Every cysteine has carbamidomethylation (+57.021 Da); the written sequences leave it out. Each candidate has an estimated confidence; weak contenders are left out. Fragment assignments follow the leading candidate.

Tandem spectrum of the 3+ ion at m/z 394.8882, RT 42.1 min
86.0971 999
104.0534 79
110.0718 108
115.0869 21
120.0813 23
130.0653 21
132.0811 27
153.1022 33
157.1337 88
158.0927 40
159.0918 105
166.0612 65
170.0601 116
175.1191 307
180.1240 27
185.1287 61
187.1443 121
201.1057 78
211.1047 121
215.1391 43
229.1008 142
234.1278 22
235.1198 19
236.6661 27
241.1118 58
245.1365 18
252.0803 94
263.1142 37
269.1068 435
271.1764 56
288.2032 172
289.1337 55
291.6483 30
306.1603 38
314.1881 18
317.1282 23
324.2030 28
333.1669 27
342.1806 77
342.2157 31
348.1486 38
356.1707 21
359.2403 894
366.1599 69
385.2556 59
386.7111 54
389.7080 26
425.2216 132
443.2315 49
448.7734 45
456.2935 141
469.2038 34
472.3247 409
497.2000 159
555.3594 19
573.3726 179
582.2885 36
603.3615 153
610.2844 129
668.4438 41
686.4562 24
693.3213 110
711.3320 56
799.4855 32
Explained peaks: y1 +R = 175.1191; y2 +I = 288.2032; y3 +A = 359.2403; y3++ = 180.1240; y4 +I = 472.3247; y4++ = 236.6661; y5 +T = 573.3726; y6 +L = 686.4562; b2 +MH = 269.1068; b3 +P = 366.1599; b4 +M = 497.2000; b5 +L = 610.2844; b6 +T = 711.3320; b6++ = 356.1707; y1-NH3 = 158.0927; y2-NH3 = 271.1764; y3-NH3 = 342.2157; y5-H2O = 555.3594; y6-H2O = 668.4438; y7-H2O = 799.4855; y8-H2O++ = 448.7734; b3-H2O = 348.1486; b6-H2O = 693.3213; a2 = 241.1118; a4 = 469.2038; a5 = 582.2885; internal IA-CO = 157.1337; internal IA = 185.1287; internal LT-CO = 187.1443; internal PM-CO = 201.1057; internal LT = 215.1391; internal PM = 229.1008; internal HP = 235.1198; internal ML = 245.1365; internal PML = 342.1806; internal PMLT = 443.2315; immonium L/I = 86.0971; immonium M = 104.0534; immonium H = 110.0718
ID: MHPMLTIAIR (99%)
Modified residues: none; Molecular formula: C52H91N15O12S2; Monoisotopic mass: 1181.6413 Da; Precursor error: +1.2 ppm; Matched intensity: 78%; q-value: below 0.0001; Source protein: Inositol-1-monophosphatase (suhB, A0A6L9JSM5); Location: 1-10; Organism: Photorhabdus laumondii; Residues the ladder does not order: M1-H2

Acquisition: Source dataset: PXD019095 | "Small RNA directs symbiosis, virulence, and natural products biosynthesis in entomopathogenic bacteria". Sample origin: Photorhabdus laumondii. Digestion of the proteins employed trypsin. Source instrument: Q Exactive.